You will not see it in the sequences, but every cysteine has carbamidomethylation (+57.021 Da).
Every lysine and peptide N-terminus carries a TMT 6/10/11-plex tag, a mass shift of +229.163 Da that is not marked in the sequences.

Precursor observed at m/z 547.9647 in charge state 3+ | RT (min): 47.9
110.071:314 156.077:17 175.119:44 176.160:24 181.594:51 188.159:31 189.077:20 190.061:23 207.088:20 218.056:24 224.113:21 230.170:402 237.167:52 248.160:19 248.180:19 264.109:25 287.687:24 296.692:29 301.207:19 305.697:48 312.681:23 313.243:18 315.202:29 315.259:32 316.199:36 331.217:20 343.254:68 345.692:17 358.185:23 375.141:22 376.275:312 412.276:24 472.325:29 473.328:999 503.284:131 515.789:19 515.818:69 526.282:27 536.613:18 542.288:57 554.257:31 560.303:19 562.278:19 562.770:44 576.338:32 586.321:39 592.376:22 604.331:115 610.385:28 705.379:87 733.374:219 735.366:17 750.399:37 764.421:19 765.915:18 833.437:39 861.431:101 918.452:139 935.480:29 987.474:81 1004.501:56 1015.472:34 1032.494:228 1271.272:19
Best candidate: LCTEQGNHPK (99%)
Explained intensity: 77%; Backbone bonds with an ion: 9 of 9; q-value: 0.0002; Measured neutral mass: 1640.872 Da
Identified fragments: y1 376.275 | y2 473.328 | y2++ 237.167 | y3 610.385 | y3++ 305.697 | b1 343.254 | b2 503.284 | b3 604.331 | b4 733.374 | b5 861.431 | b6 918.452 | b7 1032.494 | y3-H2O 592.376 | y5-NH3 764.421 | b3-H2O 586.321 | b7-NH3 1015.472 | a1 315.259 | a3 576.338 | a4 705.379 | a5 833.437 | a7 1004.501 | prec-NH3+++ 542.288 | immonium H 110.071 | cleaved tag 230.170

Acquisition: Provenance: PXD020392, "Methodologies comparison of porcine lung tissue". Material from Sus scrofa domesticus was analysed. Experimental condition: material: lung tissue; tmt mix: control and hydrogen sulfide inhalation lung samples; fraction: fraction 4. Enzyme used for proteolysis: trypsin. Instrument and fragmentation method: Orbitrap Fusion Lumos, HCD.